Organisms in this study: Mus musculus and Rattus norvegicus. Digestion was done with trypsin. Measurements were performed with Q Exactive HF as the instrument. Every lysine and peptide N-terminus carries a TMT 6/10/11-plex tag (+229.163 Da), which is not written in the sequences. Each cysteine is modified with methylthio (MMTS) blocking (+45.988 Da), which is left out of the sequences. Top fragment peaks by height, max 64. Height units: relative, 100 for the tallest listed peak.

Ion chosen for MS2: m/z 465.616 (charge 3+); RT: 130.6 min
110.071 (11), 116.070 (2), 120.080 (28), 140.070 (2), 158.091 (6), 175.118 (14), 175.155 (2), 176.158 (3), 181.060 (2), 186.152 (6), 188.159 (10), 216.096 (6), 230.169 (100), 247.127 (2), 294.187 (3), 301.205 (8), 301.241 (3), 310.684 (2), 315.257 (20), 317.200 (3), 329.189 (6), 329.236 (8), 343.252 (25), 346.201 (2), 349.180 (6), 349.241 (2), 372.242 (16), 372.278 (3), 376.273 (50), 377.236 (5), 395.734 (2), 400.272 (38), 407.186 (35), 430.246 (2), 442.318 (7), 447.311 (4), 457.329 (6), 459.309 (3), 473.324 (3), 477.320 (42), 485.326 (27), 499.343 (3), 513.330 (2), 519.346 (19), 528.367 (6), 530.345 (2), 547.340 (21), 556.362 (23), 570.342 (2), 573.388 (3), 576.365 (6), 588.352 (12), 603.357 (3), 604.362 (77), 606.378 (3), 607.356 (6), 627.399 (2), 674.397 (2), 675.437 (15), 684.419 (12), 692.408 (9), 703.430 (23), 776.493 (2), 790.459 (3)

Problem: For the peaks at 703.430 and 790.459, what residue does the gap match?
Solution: The residue matching the gap of 87.029 is serine (S), residue mass 87.032.

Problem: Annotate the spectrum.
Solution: 230.169 -> cleaved tag; 604.362 -> b4; 376.273 -> y1; 477.320 -> y2; 400.272 -> b2; 120.080 -> Imm-F; 343.252 -> b1; 703.430 -> b5; 547.340 -> b3; 315.257 -> a1; 519.346 -> a3; 675.437 -> a5; 588.352 -> y3-17; 692.408 -> y4; 216.096 -> int. SQ; 576.365 -> a4; 459.309 -> y2-18; 294.187 -> y3-18^2; 372.278 -> a2; 790.459 -> b6; 674.397 -> y4-18

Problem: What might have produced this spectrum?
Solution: LGFGVSQTK
How sure: 0.99